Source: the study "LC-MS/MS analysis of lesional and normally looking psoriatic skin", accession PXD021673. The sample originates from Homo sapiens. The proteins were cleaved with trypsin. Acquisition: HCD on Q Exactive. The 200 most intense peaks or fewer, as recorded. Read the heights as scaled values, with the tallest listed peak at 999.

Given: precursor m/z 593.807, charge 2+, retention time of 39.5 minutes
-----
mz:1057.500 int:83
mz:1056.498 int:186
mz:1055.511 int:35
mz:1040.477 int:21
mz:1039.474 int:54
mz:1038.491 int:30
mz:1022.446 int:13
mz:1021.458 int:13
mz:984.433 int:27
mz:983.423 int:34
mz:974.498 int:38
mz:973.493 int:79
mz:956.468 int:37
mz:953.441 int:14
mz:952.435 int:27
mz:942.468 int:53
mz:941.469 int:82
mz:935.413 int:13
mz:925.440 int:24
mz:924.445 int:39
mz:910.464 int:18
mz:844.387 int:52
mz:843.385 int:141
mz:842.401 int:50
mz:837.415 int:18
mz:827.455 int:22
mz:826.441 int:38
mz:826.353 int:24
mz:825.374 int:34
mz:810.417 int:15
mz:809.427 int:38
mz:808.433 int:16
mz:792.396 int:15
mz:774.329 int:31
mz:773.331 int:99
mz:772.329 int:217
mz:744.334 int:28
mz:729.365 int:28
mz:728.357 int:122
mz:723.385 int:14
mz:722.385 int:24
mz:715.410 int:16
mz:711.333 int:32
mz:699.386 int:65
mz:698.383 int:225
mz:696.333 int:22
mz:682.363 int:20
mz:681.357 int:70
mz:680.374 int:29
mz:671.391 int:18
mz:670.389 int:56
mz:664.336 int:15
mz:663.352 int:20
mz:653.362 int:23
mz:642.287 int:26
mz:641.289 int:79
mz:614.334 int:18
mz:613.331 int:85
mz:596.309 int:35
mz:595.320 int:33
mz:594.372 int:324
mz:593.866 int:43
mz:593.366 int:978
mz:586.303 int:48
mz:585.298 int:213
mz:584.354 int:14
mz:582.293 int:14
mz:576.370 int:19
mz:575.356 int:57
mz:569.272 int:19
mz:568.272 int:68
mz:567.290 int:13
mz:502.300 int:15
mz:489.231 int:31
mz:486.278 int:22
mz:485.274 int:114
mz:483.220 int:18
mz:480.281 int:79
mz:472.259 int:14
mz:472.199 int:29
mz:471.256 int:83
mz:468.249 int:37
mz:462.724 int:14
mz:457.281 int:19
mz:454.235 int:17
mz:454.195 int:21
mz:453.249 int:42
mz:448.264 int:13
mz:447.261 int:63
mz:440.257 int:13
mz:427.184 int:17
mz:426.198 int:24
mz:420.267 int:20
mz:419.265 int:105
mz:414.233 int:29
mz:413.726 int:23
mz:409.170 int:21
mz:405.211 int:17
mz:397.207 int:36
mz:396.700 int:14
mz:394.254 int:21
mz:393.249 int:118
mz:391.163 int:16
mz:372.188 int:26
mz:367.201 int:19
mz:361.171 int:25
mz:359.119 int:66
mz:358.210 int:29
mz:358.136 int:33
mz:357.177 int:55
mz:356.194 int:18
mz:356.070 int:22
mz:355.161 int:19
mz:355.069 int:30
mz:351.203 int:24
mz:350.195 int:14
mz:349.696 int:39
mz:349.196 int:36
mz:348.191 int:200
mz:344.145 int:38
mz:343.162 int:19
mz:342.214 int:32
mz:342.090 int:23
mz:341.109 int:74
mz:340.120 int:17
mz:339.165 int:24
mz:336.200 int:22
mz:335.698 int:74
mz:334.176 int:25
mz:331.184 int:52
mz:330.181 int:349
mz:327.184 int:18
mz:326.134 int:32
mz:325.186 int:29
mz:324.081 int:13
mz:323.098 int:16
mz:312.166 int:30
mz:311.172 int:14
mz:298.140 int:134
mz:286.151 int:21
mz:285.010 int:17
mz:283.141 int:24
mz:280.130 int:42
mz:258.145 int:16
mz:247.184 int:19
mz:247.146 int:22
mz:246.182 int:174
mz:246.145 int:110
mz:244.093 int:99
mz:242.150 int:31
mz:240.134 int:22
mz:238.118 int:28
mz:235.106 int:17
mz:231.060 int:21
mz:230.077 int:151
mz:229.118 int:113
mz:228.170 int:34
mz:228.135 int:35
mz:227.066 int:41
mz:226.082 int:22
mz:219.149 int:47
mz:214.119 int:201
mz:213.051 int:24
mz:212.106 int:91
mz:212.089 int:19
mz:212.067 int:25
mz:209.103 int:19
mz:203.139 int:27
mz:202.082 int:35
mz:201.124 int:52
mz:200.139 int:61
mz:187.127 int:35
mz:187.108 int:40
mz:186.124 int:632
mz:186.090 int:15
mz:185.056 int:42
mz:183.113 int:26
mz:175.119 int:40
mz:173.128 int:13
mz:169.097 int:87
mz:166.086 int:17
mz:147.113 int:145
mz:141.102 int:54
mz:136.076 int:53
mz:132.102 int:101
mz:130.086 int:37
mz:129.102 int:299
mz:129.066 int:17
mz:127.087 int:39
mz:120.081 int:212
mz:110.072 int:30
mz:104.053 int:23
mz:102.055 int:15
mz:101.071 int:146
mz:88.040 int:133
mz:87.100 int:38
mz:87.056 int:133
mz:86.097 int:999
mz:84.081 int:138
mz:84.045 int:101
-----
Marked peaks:
| m/z | ion |
|---|---|
| 132.10 | y1 |
| 246.15 | y2 |
| 361.17 | y3 |
| 489.23 | y4 |
| 973.49 | y8 |
| 214.12 | b2 |
| 342.21 | b3 |
| 471.26 | b4 |
| 585.30 | b5 |
| 698.38 | b6 |
| 349.70 | b6++ |
| 826.44 | b7 |
| 413.73 | b7++ |
| 941.47 | b8 |
| 1055.51 | b9 |
| 228.14 | y2-H2O |
| 229.12 | y2-NH3 |
| 343.16 | y3-H2O |
| 344.15 | y3-NH3 |
| 472.20 | y4-NH3 |
| 956.47 | y8-NH3 |
| 325.19 | b3-NH3 |
| 453.25 | b4-H2O |
| 567.29 | b5-H2O |
| 568.27 | b5-NH3 |
| 680.37 | b6-H2O |
| 681.36 | b6-NH3 |
| 808.43 | b7-H2O |
| 405.21 | b7-NH3++ |
| 924.45 | b8-NH3 |
| 462.72 | b8-NH3++ |
| 1038.49 | b9-NH3 |
| 87.06 | a1 |
| 186.12 | a2 |
| 670.39 | a6 |
| 339.17 | int ENI-H2O |
| 356.19 | int NIQ |
| 357.18 | int ENI |
| 358.14 | int QDN |
| 372.19 | int KEN |
| 485.27 | int KENI |
| 84.05 | imm. E-H2O |
| 84.08 | imm. K-NH3 |
| 86.10 | imm. L/I |
| 88.04 | imm. D |
| 101.07 | imm. Q |
| 102.06 | imm. E |
| 87.10 | imm. L/I 13C |
| 187.13 | a2 13C |
| 247.15 | y2 13C |
| 350.20 | b6++ 13C |
| 472.26 | b4 13C |
| 486.28 | int KENI 13C |
| 569.27 | b5-NH3 13C |
| 586.30 | b5 13C |
| 671.39 | a6 13C |
| 682.36 | b6-NH3 13C |
| 699.39 | b6 13C |
| 942.47 | b8 13C |
| 974.50 | y8 13C |
Possible peptides: {"NVKENIQDNI": "99%"}
Formula: C49H83N15O19; Calculated mass: 1185.5990 Da; Protein match: Inter-alpha-trypsin inhibitor heavy chain H2 (ITIH2, P19823); Residues: 437-446; Species: Homo sapiens; Cleavage: one end was not made by the enzyme